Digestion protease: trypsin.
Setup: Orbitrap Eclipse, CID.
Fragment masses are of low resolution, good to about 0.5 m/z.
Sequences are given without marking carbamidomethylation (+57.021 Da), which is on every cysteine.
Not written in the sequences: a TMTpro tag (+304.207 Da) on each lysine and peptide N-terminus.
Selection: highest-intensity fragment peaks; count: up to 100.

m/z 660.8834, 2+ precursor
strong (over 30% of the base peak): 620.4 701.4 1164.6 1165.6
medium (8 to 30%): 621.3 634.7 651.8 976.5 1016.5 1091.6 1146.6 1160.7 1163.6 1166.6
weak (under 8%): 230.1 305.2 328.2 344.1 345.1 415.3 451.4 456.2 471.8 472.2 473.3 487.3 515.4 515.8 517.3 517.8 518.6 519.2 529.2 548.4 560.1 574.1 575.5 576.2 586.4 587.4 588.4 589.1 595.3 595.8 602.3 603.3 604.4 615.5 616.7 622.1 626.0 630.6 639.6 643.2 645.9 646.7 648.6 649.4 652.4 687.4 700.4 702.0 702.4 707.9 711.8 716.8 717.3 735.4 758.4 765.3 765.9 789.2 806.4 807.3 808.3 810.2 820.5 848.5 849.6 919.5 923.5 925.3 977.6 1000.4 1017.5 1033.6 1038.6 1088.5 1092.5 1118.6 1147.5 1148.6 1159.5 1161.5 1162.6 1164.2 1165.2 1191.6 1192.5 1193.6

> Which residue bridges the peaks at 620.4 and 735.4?
The interval measures 115.0 and matches aspartate (D), residue mass 115.0.

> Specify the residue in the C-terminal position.
R, arginine.

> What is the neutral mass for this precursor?
1319.752 Da, obtained as 2 × (m/z − 1.00728).

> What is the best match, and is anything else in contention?
1) PIADFQGLR: 0.99

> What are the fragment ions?
y5: 620.4
y6 +D: 735.4
y7 +A: 806.4
y8 +I: 919.5
b2 +PI: 515.4
b3 +A: 586.4
b4 +D: 701.4
b5 +F: 848.5
b6 +Q: 976.5
b7 +G: 1033.6
b8 +L: 1146.6
y5-NH3: 603.3
y6-H2O: 717.3
b7-NH3: 1016.5
a2: 487.3
precursor-H2O(2+): 651.8
b3 M+1: 587.4
y5 M+1: 621.3
y7 M+1: 807.3
b5 M+1: 849.6
b6 M+1: 977.6
b7-NH3 M+1: 1017.5
b8 M+1: 1147.5

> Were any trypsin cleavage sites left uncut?
No site was missed.

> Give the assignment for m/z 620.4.
Identity of m/z 620.4: y5 - the last 5 residues (FQGLR), charge 1+.

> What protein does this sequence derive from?
Butyryl-CoA dehydrogenase (KY5_1171c, A0A291Q396), residues 281 to 289; the same sequence is also encoded elsewhere (other genes: 1).